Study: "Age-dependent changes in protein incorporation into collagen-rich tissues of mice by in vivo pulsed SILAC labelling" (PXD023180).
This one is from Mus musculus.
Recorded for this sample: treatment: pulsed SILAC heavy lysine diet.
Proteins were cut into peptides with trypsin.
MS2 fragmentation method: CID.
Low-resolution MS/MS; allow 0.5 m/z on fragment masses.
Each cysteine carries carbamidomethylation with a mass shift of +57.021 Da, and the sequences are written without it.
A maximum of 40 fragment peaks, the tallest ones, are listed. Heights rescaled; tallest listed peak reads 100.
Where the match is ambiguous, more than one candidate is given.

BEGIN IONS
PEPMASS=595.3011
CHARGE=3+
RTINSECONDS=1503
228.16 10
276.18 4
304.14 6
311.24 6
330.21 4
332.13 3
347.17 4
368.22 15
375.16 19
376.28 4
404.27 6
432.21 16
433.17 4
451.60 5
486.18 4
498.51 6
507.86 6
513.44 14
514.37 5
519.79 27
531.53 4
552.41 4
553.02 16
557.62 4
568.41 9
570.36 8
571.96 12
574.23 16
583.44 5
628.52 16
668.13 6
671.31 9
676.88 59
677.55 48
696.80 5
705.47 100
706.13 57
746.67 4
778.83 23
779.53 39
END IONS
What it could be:
#1 AGVM[Oxidation]GPP[Oxidation]GNRGSTGPAGIR	0.90
Share of listed intensity explained: 57%
Protein's organism: Mus musculus
Peak labels:
513.44: y5
570.36: y6
628.52: y13++
676.88: y14++
705.47: y15++
778.83: y16++
519.79: y16+++
553.02: y17+++
228.16: b3
375.16: b4
432.21: b5
552.41: y6-H2O
347.17: a4
571.96: y12++ or y18+++
671.31: y7 or a8
376.28: b4 isotope
433.17: b5 isotope
514.37: y5 isotope